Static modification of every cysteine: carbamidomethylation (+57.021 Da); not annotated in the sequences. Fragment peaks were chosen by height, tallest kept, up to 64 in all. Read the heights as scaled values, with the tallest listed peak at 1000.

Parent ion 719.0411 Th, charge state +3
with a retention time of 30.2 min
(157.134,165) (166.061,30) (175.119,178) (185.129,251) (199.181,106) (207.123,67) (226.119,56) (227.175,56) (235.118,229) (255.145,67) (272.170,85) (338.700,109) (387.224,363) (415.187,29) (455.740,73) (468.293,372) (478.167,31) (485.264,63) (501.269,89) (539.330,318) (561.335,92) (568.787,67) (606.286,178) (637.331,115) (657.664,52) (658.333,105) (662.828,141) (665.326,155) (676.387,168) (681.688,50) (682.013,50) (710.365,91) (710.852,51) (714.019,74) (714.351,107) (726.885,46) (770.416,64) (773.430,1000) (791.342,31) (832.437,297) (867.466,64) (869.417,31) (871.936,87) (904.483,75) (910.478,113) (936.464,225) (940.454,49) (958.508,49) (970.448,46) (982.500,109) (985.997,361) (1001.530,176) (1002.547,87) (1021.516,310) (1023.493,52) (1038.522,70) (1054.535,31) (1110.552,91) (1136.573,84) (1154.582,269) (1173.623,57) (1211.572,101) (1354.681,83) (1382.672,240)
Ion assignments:
ion	m/z
a2	157.134
y1	175.119
b2	185.129
int(PH-CO)	207.123
int(PH)	235.118
y2-NH3	255.145
y2	272.170
y6++	338.700
y7++	387.224
y4	468.293
y9++	501.269
y5	539.330
b11-H2O++	568.787
y18+++	657.664
y6	676.387
b7	770.416
b8	867.466
y16++	871.936
y8	904.483
y17++	936.464
b9	982.500
y18++	985.997
y9	1001.530
y19++	1021.516
b11-H2O	1136.573
b11	1154.582
y11	1173.623
a13	1354.681
b13	1382.672
Leading candidate: IAVENSRPDATPMPHAPVPR - secure, 99%
Modified residues: none; Molecular formula: C93H151N29O28S; Monoisotopic mass: 2154.1004 Da; Precursor error: +0.5 ppm; Explained intensity: 56%; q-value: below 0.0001; Source protein: ABM domain-containing protein (FRAAL2473, Q0RMX4); Location: 226-245; Measured neutral mass: 2154.101 Da

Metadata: The sample was prepared from Frankia alni ACN14a. Sample conditions: strain: ACN14a. Digestion: trypsin. Instrument of acquisition: Q Exactive.